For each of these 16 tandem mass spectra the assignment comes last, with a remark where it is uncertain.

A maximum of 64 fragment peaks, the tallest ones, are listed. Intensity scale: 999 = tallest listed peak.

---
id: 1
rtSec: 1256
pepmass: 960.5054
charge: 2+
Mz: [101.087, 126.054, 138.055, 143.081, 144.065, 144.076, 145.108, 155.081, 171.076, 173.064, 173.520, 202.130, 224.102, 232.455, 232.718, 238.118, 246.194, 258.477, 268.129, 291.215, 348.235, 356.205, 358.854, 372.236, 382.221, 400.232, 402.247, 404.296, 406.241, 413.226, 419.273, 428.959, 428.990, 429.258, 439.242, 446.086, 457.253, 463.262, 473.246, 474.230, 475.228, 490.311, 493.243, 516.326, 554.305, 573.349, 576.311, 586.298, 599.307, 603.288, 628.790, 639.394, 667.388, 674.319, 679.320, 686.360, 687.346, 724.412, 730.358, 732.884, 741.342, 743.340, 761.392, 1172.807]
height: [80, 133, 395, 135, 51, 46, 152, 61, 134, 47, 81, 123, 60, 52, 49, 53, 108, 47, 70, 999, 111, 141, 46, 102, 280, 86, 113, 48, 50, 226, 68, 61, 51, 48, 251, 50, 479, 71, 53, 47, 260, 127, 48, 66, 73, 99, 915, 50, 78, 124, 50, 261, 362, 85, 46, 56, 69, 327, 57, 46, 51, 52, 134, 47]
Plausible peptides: {"[iTRAQ4plex]-GPTGPIGPP[Oxidation]GPAGQP[Oxidation]GDK[iTRAQ4plex]": 0.65, "[iTRAQ4plex]-GPTGPIGPPGP[Oxidation]AGQP[Oxidation]GDK[iTRAQ4plex]": 0.05}
Assignments, taking the likeliest candidate: y1 = 291.215, y2 = 406.241, y3 = 463.262, y4 = 576.311, y6 = 761.392, b1 = 202.130, b3 = 400.232, b4 = 457.253, b5 = 554.305, b6 = 667.388, b7 = 724.412, y5-H2O = 686.360, y5-NH3 = 687.346, b3-H2O = 382.221, b4-H2O = 439.242, a3 = 372.236, a4 = 429.258, a6 = 639.394, P[Oxidation]G-CO internal = 143.081, GP internal = 155.081, P[Oxidation]G internal = 171.076, GPP[Oxidation] internal = 268.129, PP[Oxidation]GPAG internal = 493.243, intact tag = 145.108

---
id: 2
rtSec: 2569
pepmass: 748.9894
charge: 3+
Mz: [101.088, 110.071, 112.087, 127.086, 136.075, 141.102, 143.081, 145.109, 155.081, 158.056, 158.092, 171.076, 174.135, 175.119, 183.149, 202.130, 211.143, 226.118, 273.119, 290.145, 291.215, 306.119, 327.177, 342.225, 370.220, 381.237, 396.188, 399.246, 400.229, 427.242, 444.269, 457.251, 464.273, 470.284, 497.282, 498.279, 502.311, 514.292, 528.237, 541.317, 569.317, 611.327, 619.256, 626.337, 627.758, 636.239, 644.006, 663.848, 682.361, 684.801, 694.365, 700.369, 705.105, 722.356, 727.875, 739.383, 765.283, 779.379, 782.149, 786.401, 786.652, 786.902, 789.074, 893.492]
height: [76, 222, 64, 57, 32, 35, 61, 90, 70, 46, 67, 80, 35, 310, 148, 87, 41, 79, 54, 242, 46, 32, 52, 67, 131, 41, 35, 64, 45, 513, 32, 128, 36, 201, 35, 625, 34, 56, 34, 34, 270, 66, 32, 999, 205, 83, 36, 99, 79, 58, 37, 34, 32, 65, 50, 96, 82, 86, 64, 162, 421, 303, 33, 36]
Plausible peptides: {"[iTRAQ4plex]-VHTEC[Propionamide]C[Carbamidomethyl]HGDLLEC[Carbamidomethyl]ADDR": 0.35}
Assignments: y1 = 175.119, y2 = 290.145, y5 = 636.239, y6 = 765.283, b2 = 381.237, b4 = 611.327, b9²⁺ = 627.758, y1-NH3 = 158.092, y2-NH3 = 273.119, b3-H2O = 464.273, Imm-H = 110.071, Imm-R-NH3 = 112.087, intact tag = 145.109

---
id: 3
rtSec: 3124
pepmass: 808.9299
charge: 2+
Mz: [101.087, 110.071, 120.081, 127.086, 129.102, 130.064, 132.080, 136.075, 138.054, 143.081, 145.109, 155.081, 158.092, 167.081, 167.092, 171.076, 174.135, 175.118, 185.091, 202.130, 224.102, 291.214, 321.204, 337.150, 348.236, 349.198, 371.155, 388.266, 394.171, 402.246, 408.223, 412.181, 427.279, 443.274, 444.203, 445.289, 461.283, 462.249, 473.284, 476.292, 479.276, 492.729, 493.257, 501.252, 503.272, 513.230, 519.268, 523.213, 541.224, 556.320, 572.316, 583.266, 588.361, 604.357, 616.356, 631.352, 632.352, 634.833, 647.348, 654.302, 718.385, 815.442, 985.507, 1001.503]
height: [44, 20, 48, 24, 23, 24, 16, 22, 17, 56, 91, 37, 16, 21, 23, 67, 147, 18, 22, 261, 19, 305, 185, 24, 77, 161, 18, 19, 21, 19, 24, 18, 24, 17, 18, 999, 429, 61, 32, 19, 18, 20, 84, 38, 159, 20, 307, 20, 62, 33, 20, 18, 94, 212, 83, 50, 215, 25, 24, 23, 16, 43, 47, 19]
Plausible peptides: {"[iTRAQ4plex]-GFP[Oxidation]GLP[Oxidation]GPSGEPGK[iTRAQ4plex]": 0.75}
Assignments: y1 = 291.214, y2 = 348.236, y3 = 445.289, y5 = 631.352, y6 = 718.385, y7 = 815.442, y7²⁺ = 408.223, y9 = 985.507, y9²⁺ = 493.257, y12²⁺ = 634.833, b1 = 202.130, b2 = 349.198, b3 = 462.249, b4 = 519.268, b5 = 632.352, y3-H2O = 427.279, y4-H2O = 556.320, a1 = 174.135, a2 = 321.204, a5 = 604.357, GP-CO internal = 127.086, P[Oxidation]G-CO internal = 143.081, GP internal = 155.081, PS-H2O internal = 167.081, P[Oxidation]G internal = 171.076, PS internal = 185.091, PSGE internal = 371.155, P[Oxidation]GPSG internal = 412.181, P[Oxidation]GPSGE internal = 541.224, Imm-F = 120.081, intact tag = 145.109

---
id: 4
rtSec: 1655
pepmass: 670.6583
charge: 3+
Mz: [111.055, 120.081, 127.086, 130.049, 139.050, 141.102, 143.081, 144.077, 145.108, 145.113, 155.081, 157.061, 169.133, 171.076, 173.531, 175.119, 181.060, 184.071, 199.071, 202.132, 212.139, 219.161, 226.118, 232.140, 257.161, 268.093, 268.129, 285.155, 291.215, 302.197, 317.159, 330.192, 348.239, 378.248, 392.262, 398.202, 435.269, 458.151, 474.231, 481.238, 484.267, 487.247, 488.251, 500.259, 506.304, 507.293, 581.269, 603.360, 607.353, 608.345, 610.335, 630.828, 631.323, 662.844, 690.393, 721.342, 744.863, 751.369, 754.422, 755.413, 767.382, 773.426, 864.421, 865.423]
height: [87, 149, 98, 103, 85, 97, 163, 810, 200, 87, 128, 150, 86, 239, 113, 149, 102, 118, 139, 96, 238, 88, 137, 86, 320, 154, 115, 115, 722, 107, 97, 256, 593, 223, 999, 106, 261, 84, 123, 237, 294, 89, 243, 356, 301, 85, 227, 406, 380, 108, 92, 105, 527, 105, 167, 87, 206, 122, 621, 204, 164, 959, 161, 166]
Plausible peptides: {"[iTRAQ4plex]-GQP[Oxidation]GPP[Oxidation]GPQGPP[Oxidation]GIGYEGR": 0.35}
Assignments: y1 = 175.119, y2 = 232.140, y5 = 581.269, y7 = 751.369, y9²⁺ = 481.238, b1 = 202.132, b2 = 330.192, b4 = 500.259, b7 = 767.382, b8 = 864.421, a2 = 302.197, intact tag = 145.108, b8 iso1 = 865.423

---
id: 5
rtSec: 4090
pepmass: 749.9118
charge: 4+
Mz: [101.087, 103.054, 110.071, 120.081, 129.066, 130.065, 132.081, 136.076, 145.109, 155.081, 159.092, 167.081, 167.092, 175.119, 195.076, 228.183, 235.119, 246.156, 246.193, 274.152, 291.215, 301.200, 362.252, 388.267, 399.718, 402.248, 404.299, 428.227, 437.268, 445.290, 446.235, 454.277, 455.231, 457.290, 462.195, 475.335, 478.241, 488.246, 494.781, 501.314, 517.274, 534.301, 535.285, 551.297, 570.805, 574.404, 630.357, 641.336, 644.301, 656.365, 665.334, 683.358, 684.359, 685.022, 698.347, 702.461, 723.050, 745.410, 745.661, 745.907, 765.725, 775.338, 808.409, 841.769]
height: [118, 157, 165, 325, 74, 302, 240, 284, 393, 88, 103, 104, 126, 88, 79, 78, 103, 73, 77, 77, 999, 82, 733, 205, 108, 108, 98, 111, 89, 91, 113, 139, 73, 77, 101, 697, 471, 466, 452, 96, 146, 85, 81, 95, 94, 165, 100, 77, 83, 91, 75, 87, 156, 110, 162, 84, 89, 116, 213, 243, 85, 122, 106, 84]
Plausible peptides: {"[iTRAQ4plex]-EVDLK[iTRAQ4plex]DYEDQQK[iTRAQ4plex]QLEQVIAK[iTRAQ4plex] isolated at M+1": 0.35, "[iTRAQ4plex]-EVDLK[iTRAQ4plex]DYEDQQK[iTRAQ4plex]Q[Deamidated]LEQVIAK[iTRAQ4plex]": 0.20, "[iTRAQ4plex]-EVDLK[iTRAQ4plex]DYEDQ[Deamidated]QK[iTRAQ4plex]QLEQVIAK[iTRAQ4plex]": 0.15, "[iTRAQ4plex]-EVDLK[iTRAQ4plex]DYEDQQ[Deamidated]K[iTRAQ4plex]QLEQVIAK[iTRAQ4plex]": 0.15}
Assignments, taking the likeliest candidate: y1 = 291.215, y2 = 362.252, y3 = 475.335, y4 = 574.404, y5 = 702.461, b1 = 274.152, b3 = 488.246, b5²⁺ = 437.268, b6²⁺ = 494.781, b9²⁺ = 698.347, a1 = 246.156, p-NH3⁴⁺ = 745.410, DLK[iTRAQ4plex] internal = 501.314, K[iTRAQ4plex]DY internal = 551.297, Imm-Y = 136.076, intact tag = 145.109, p-NH3⁴⁺ iso1 = 745.661, p-NH3⁴⁺ iso2 = 745.907

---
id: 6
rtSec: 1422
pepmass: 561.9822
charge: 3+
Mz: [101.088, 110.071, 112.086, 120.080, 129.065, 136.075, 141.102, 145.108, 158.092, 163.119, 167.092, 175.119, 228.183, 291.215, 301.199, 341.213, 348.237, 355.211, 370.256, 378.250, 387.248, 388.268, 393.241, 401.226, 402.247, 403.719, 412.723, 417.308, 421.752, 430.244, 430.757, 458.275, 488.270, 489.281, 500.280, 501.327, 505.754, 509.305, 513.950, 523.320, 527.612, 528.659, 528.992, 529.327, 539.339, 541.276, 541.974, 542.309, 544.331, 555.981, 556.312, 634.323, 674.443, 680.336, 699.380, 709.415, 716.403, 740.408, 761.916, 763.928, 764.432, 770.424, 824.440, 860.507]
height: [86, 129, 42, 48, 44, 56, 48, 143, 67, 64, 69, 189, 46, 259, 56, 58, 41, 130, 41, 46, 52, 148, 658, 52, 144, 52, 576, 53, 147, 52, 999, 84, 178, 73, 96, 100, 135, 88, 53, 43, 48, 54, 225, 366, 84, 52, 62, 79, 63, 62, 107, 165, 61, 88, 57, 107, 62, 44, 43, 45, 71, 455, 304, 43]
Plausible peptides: {"[iTRAQ4plex]-K[iTRAQ4plex]YEDE[Carbamidomethyl]INK[iTRAQ4plex]R": 0.90}
Elemental formula: C65[13C]9H122N19[15N]3O22
Assignments: y1 = 175.119, y4 = 674.443, y5 = 860.507, y5²⁺ = 430.757, y6²⁺ = 488.270, y8²⁺ = 634.323, b1 = 417.308, b3 = 709.415, b3²⁺ = 355.211, b4 = 824.440, b4²⁺ = 412.723, b5²⁺ = 505.754, y1-NH3 = 158.092, y3-NH3 = 544.331, y5-H2O²⁺ = 421.752, b4-H2O²⁺ = 403.719, p-H2O³⁺ = 555.981, p-NH3³⁺ = 556.312, NK[iTRAQ4plex] internal = 387.248, Imm-R-NH3 = 112.086, Imm-Y = 136.075, intact tag = 145.108

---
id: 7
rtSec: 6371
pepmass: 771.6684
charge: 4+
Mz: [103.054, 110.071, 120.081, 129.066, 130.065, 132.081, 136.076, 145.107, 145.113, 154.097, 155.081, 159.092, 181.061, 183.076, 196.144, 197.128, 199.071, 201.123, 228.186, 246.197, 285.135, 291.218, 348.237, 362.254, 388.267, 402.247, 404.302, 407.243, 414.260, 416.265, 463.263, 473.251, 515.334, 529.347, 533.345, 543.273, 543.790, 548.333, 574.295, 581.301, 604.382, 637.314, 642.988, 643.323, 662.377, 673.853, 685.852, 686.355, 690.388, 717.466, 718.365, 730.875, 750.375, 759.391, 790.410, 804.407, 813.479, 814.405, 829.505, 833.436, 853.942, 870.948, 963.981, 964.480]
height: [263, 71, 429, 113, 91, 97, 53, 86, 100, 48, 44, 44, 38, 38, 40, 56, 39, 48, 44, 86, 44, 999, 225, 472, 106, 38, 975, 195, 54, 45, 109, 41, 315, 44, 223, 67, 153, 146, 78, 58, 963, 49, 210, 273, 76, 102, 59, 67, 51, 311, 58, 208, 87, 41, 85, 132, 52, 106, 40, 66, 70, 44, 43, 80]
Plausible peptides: {"[iTRAQ4plex]-K[iTRAQ4plex]LEGD[Dehydrated]ASDFHEQIADLQAQIAELK[iTRAQ4plex]": 0.50, "[iTRAQ4plex]-K[iTRAQ4plex]LE[Dehydrated]GDASDFHEQIADLQAQIAELK[iTRAQ4plex]": 0.40}
Assignments, taking the likeliest candidate: y1 = 291.218, y2 = 404.302, y3 = 533.345, y4 = 604.382, y5 = 717.466, b5 = 813.479, b5²⁺ = 407.243, b8²⁺ = 543.790, b10²⁺ = 685.852, b11²⁺ = 750.375, b12²⁺ = 814.405, b12³⁺ = 543.273, b13²⁺ = 870.948, b15²⁺ = 963.981, b15³⁺ = 642.988, y3-H2O = 515.334, y6-H2O²⁺ = 414.260, FH internal = 285.135, Imm-H = 110.071, Imm-F = 120.081, b15³⁺ iso1 = 643.323, b10²⁺ iso1 = 686.355, b15²⁺ iso1 = 964.480

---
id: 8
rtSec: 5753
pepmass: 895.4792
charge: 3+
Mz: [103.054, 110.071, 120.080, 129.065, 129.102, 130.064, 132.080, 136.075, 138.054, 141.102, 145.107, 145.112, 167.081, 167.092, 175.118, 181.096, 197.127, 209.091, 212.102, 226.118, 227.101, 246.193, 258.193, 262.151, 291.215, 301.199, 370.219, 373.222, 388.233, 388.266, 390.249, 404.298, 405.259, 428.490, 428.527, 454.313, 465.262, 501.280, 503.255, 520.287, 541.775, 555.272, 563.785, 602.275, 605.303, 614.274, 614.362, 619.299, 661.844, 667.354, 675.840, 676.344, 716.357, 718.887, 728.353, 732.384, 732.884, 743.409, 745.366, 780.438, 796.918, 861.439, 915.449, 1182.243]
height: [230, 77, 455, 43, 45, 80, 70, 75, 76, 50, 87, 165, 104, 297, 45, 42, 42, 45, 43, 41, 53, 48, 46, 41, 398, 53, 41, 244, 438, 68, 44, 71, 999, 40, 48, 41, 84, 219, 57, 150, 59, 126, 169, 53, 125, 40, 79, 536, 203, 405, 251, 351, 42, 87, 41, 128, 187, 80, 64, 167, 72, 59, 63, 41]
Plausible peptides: {"[iTRAQ4plex]-IDQLEGDH[Carbamidomethyl]QLIQEALIFDNK[iTRAQ4plex]": 0.75}
Assignments: y1 = 291.215, y2 = 405.259, y3 = 520.287, y4 = 667.354, y5 = 780.438, b1 = 258.193, b2 = 373.222, b3 = 501.280, b4 = 614.362, b5 = 743.409, b7 = 915.449, b8²⁺ = 555.272, b9²⁺ = 619.299, b10²⁺ = 675.840, b11²⁺ = 732.384, y2-NH3 = 388.233, y3-NH3 = 503.255, Imm-H = 110.071, Imm-F = 120.080, b10²⁺ iso1 = 676.344, b11²⁺ iso1 = 732.884

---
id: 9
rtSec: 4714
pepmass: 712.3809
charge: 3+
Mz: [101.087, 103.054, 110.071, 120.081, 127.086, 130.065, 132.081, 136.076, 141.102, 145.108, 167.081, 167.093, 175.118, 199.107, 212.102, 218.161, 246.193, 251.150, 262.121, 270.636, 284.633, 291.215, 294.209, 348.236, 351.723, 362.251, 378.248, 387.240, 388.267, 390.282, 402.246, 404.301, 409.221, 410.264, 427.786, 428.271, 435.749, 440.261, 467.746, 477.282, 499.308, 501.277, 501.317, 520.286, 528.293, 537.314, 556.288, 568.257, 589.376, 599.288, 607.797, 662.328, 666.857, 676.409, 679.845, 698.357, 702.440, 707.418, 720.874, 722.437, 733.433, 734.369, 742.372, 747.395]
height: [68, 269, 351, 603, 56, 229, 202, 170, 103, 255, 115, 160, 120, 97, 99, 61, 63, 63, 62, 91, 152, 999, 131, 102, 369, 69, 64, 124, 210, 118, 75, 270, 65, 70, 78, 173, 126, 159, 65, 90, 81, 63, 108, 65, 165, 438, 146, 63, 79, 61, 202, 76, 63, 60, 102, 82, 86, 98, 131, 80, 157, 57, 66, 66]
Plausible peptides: {"[iTRAQ4plex]-DNH[Carbamidomethyl]LLGTFDLTGIPPAPR": 0.35}
Assignments: y1 = 175.118, y4 = 440.261, y5 = 537.314, y7 = 707.418, b3 = 568.257, b3²⁺ = 284.633, b9²⁺ = 607.797, y5-NH3 = 520.286, b7-H2O²⁺ = 467.746, b9-NH3²⁺ = 599.288, b12-H2O²⁺ = 734.369, Imm-H = 110.071, Imm-F = 120.081, intact tag = 145.108

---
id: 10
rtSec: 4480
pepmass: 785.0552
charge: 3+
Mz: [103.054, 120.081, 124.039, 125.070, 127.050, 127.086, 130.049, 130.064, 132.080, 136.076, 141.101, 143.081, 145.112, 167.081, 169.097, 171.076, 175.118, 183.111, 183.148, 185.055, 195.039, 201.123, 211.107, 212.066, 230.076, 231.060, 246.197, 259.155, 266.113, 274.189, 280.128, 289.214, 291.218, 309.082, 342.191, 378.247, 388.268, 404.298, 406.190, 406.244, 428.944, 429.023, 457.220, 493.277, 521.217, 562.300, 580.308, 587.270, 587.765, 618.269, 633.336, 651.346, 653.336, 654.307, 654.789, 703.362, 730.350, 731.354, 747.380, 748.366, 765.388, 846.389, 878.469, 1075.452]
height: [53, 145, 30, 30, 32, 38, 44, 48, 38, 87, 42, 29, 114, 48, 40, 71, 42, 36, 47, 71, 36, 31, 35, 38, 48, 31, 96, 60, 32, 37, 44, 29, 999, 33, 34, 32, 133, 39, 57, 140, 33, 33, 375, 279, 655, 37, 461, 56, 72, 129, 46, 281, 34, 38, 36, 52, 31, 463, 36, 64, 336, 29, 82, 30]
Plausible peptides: {"[iTRAQ4plex]-NM[Oxidation]DPLN[Deamidated]DNVTSLLNASSDK[iTRAQ4plex]": 0.75, "[iTRAQ4plex]-NM[Oxidation]DPLNDN[Deamidated]VTSLLNASSDK[iTRAQ4plex]": 0.20}
Assignments, taking the likeliest candidate: y1 = 291.218, y2 = 406.244, y3 = 493.277, y4 = 580.308, y5 = 651.346, y6 = 765.388, y7 = 878.469, b1 = 259.155, b2 = 406.190, b3 = 521.217, b4 = 618.269, b5 = 731.354, b6 = 846.389, b8 = 1075.452, y1-NH3 = 274.189, y4-H2O = 562.300, y5-H2O = 633.336, y6-H2O = 747.380, y6-NH3 = 748.366, b2-CH4SO = 342.191, b3-CH4SO = 457.220, a5 = 703.362, VT internal = 201.123, DN internal = 230.076, N[Deamidated]D internal = 231.060

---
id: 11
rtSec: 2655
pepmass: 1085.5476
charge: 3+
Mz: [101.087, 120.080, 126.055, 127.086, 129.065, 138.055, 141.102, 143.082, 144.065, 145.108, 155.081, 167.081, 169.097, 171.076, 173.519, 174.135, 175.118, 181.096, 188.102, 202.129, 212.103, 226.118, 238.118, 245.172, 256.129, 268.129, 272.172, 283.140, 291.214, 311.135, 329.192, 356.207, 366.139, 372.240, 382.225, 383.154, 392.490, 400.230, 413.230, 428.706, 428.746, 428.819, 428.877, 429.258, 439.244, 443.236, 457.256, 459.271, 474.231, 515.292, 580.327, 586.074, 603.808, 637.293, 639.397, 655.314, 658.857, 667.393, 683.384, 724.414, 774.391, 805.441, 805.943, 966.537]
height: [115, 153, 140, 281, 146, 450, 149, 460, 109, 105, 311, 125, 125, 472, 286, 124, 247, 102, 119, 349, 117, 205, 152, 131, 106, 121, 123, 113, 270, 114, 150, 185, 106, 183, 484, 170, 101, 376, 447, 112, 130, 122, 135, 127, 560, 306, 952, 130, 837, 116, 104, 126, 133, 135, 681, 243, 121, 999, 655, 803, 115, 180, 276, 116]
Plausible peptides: {"[iTRAQ4plex]-GPTGPIGP[Oxidation]P[Oxidation]GPAGQP[Oxidation]GDK[iTRAQ4plex]GEGGAP[Oxidation]GLP[Oxidation]GIAGPR": 0.20, "[iTRAQ4plex]-GPTGPIGPP[Oxidation]GP[Oxidation]AGQP[Oxidation]GDK[iTRAQ4plex]GEGGAP[Oxidation]GLP[Oxidation]GIAGPR": 0.20}
Assignments, taking the likeliest candidate: y1 = 175.118, y2 = 272.172, y3 = 329.192, y7 = 683.384, y10 = 966.537, y16²⁺ = 805.441, b1 = 202.129, b3 = 400.230, b4 = 457.256, b6 = 667.393, b7 = 724.414, b3-H2O = 382.225, b4-H2O = 439.244, a1 = 174.135, a3 = 372.240, a4 = 429.258, a6 = 639.397, GPA internal = 226.118, PTG-H2O internal = 238.118, PTG internal = 256.129, P[Oxidation]GP internal = 268.129, GPAG internal = 283.140, K[iTRAQ4plex]GE internal = 459.271, intact tag = 145.108, y16²⁺ iso1 = 805.943

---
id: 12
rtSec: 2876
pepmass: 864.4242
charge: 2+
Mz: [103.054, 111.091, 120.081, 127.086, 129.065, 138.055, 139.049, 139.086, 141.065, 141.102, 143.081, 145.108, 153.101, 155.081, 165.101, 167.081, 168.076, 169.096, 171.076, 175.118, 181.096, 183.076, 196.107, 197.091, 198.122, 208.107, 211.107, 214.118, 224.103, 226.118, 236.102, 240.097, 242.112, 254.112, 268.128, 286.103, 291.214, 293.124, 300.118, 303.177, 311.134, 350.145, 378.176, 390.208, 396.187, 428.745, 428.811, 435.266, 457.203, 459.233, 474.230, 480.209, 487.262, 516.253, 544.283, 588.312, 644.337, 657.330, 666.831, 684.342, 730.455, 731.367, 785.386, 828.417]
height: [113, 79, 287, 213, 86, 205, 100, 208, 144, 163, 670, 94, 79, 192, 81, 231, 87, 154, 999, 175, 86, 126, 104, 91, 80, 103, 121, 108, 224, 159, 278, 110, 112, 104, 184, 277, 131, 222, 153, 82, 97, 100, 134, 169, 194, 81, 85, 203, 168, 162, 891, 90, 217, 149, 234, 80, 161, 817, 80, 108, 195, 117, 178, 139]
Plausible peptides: {"[iTRAQ4plex]-GEAGAQGPMGPSGP[Oxidation]AGAR": 0.35}
Assignments: y1 = 175.118, y3 = 303.177, y5 = 487.262, y6 = 544.283, y9 = 785.386, b4 = 459.233, intact tag = 145.108

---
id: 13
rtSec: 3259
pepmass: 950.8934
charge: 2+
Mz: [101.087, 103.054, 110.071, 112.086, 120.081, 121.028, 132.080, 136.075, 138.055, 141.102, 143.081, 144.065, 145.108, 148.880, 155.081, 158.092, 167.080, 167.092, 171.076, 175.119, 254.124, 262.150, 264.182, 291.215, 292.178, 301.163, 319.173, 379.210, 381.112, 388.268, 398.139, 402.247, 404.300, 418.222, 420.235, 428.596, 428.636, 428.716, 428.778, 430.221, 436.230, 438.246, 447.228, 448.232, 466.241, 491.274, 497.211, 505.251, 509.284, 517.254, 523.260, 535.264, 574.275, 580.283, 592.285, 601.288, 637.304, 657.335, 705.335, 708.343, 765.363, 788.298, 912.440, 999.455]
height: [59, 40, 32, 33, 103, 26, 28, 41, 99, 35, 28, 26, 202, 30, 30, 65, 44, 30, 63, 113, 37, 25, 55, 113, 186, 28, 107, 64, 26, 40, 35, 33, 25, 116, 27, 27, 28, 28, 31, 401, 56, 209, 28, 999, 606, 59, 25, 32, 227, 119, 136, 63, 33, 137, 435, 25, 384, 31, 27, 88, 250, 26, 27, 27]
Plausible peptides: {"[iTRAQ4plex]-FSSC[Trioxidation]GGGGGSFGAGGGFGSR": 0.85}
Elemental formula: C75[13C]3H113N24[15N]O29S
Assignments: y1 = 175.119, y2 = 262.150, y3 = 319.173, y5 = 523.260, y6 = 580.283, y7 = 637.304, y8 = 708.343, y9 = 765.363, y10 = 912.440, y11 = 999.455, b1 = 292.178, b2 = 379.210, b3 = 466.241, b7 = 788.298, y1-NH3 = 158.092, y3-H2O = 301.163, y5-H2O = 505.251, b3-H2O = 448.232, a1 = 264.182, a3 = 438.246, Imm-R-NH3 = 112.086, Imm-F = 120.081, intact tag = 145.108

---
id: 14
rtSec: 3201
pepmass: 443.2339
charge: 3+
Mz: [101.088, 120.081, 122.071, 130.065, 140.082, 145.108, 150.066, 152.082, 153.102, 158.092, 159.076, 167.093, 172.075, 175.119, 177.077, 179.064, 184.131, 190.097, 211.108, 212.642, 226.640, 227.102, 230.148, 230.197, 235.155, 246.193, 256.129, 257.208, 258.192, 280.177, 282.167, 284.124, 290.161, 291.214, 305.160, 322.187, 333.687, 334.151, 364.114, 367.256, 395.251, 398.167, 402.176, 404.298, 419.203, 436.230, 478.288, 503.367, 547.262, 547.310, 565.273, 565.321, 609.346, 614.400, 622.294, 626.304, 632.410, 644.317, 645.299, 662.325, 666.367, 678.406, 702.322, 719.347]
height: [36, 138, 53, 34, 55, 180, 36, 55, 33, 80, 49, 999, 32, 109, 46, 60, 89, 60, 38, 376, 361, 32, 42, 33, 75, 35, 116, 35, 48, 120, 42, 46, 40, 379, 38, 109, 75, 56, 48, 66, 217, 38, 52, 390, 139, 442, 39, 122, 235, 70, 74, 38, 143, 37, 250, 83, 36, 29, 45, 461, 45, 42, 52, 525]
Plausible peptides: {"[iTRAQ4plex]-LH[Carbamidomethyl]VDPENFR": 0.40, "[iTRAQ4plex]-LHVD[Carbamidomethyl]PENFR": 0.30}
Assignments, taking the likeliest candidate: y1 = 175.119, y2 = 322.187, y3 = 436.230, y4 = 565.273, y5 = 662.325, b1 = 258.192, b2²⁺ = 226.640, b4 = 666.367, b4²⁺ = 333.687, y1-NH3 = 158.092, y2-NH3 = 305.160, y3-NH3 = 419.203, y4-H2O = 547.262, y5-H2O = 644.317, y5-NH3 = 645.299, a1 = 230.197, Imm-F = 120.081, intact tag = 145.108

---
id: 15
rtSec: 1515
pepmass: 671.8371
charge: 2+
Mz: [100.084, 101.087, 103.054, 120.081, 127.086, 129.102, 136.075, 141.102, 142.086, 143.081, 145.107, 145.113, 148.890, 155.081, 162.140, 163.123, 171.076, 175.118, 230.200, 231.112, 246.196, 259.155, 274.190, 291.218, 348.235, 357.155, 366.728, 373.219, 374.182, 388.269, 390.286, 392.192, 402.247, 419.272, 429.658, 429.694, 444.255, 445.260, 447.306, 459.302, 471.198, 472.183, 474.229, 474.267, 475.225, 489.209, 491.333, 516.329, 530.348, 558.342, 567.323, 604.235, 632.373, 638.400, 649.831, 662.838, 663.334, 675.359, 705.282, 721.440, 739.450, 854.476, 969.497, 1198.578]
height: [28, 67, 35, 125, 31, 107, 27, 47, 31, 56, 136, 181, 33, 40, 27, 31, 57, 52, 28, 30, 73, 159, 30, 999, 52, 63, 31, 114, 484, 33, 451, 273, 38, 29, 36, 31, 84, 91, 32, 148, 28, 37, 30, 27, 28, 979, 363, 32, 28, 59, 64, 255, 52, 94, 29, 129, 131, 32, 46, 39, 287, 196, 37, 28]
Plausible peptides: {"[iTRAQ4plex]-NDN[Deamidated]DTFTVK[iTRAQ4plex]": 0.99}
Elemental formula: C52[13C]6H91N13[15N]2O21
Assignments: y1 = 291.218, y2 = 390.286, y3 = 491.333, y4 = 638.400, y5 = 739.450, y6 = 854.476, y7 = 969.497, b1 = 259.155, b2 = 374.182, b3 = 489.209, b4 = 604.235, b5 = 705.282, y1-NH3 = 274.190, y5-H2O = 721.440, b2-NH3 = 357.155, b3-H2O = 471.198, b3-NH3 = 472.183, p-H2O²⁺ = 662.838, p-NH3²⁺ = 663.334, Imm-F = 120.081

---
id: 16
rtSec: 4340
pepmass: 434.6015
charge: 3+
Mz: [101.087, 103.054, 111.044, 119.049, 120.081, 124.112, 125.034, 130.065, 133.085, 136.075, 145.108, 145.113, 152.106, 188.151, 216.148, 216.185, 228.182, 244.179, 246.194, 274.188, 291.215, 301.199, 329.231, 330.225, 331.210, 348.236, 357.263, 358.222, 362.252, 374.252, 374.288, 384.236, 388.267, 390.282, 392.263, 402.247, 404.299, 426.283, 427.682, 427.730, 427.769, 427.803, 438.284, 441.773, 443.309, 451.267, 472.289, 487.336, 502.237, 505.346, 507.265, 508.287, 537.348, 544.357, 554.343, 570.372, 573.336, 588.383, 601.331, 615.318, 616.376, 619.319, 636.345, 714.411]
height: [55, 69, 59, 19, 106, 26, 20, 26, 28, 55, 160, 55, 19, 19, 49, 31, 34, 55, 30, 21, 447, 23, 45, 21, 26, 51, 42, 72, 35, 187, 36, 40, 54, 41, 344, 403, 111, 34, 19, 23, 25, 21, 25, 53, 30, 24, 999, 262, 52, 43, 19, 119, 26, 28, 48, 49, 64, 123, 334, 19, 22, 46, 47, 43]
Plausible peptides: unknown

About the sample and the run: The sample analysed here came from Homo sapiens. The peptides come from proteins digested with trypsin. Acquisition details: instrument LTQ Orbitrap, fragmentation HCD.